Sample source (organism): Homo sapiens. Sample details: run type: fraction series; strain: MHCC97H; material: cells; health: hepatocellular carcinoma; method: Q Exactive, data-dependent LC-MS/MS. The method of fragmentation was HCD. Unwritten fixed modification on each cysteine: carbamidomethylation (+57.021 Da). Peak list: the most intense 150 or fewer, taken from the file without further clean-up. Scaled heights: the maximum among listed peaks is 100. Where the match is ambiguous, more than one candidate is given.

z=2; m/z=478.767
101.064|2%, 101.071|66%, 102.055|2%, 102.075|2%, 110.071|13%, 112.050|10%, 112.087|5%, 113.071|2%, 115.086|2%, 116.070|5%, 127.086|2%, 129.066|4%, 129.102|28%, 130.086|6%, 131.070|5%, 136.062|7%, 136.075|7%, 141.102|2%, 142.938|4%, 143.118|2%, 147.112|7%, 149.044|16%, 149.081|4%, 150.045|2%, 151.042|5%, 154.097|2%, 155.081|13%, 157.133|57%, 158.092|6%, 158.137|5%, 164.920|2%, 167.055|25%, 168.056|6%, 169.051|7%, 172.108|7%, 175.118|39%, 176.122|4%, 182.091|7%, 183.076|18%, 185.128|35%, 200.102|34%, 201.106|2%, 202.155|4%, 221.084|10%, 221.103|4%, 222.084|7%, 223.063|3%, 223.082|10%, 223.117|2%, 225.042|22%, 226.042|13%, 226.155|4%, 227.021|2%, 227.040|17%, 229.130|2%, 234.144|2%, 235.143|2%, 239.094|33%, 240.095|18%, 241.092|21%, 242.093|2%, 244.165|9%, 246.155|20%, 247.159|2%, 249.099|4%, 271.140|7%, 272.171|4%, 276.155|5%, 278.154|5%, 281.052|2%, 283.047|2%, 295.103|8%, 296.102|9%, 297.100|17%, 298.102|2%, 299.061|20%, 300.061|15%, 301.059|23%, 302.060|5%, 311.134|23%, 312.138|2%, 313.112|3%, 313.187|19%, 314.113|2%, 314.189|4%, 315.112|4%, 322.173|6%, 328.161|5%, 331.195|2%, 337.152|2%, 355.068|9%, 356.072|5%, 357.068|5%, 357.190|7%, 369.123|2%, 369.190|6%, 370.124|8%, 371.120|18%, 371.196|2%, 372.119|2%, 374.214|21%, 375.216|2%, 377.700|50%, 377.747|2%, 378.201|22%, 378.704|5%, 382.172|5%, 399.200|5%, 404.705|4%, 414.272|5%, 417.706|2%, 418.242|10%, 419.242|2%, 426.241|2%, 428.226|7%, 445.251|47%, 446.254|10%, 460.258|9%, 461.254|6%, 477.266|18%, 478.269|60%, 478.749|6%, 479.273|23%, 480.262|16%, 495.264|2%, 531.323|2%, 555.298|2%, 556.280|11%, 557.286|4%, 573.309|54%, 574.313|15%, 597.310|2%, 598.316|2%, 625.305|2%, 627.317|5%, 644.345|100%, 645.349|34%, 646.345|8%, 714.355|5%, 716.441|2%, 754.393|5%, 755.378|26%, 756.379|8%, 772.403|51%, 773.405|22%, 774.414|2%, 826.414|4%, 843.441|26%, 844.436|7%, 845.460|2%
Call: LAQAQAQAR (prob. 99%)
Formula: C39H69N15O13 | Intensity explained: 46% | Backbone bonds with an ion: 8 of 8 | Order not shown by the fragments: none
Annotation:
m/z 175.118: y1
m/z 246.155: y2
m/z 374.214: y3
m/z 445.251: y4
m/z 573.309: y5
m/z 644.345: y6
m/z 772.403: y7
m/z 843.441: y8
m/z 185.128: b2
m/z 313.187: b3
m/z 158.092: y1-NH3
m/z 229.130: y2-NH3
m/z 357.190: y3-NH3
m/z 428.226: y4-NH3
m/z 556.280: y5-NH3
m/z 627.317: y6-NH3
m/z 755.378: y7-NH3
m/z 826.414: y8-NH3
m/z 157.133: a2
m/z 172.108: int. AQ-CO
m/z 200.102: int. AQ
m/z 271.140: int. AQA
m/z 328.161: int. QAQ
m/z 399.200: int. AQAQ
m/z 101.071: imm Q
m/z 112.087: imm R-NH3
m/z 102.075: imm Q 13C
m/z 158.137: a2 13C
m/z 176.122: y1 13C
m/z 201.106: int. AQ 13C
m/z 247.159: y2 13C
m/z 314.189: b3 13C
m/z 375.216: y3 13C
m/z 446.254: y4 13C
m/z 557.286: y5-NH3 13C
m/z 574.313: y5 13C
m/z 645.349: y6 13C
m/z 756.379: y7-NH3 13C
m/z 773.405: y7 13C
m/z 774.414: y7 13C2